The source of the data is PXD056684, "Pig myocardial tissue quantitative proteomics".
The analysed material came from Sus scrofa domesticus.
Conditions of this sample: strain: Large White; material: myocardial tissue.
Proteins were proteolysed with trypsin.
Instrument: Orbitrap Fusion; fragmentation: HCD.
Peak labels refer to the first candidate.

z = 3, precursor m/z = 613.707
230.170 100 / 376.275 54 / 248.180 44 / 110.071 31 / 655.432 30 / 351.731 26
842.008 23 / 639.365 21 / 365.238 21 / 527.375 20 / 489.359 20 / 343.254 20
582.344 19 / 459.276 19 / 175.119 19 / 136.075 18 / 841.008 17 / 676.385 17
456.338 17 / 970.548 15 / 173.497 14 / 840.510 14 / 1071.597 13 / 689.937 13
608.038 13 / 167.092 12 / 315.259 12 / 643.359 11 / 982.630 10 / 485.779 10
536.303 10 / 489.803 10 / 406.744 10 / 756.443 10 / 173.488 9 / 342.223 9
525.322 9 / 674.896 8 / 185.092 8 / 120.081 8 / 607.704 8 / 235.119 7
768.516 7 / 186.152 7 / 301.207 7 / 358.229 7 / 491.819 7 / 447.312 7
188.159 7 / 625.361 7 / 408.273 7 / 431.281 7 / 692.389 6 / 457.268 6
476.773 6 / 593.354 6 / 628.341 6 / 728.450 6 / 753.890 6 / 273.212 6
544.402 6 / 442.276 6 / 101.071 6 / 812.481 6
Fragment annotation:
101.071: Q immonium
110.071: H immonium
230.170: intact tag
315.259: a1
342.223: y3^2
343.254: b1
376.275: y1
406.744: y4^2
456.338: b2
457.268: y5^2
476.773: y6-H2O^2
485.779: y6^2
489.359: y2
527.375: b3
536.303: y7^2
607.704: prec-H2O^3
608.038: prec-NH3^3
655.432: b4
692.389: y10^2
768.516: b5
812.481: y4
970.548: y6
1071.597: y7
Call: (tmt)-ILAQITGTEH(cam)LK(tmt), probability 90%
Chemical formula: C77[13C]8H145N19[15N]2O23; Intensity explained: 47%; Bond coverage: 11 of 11; Taxon: Sus scrofa; Residues the ladder does not order: none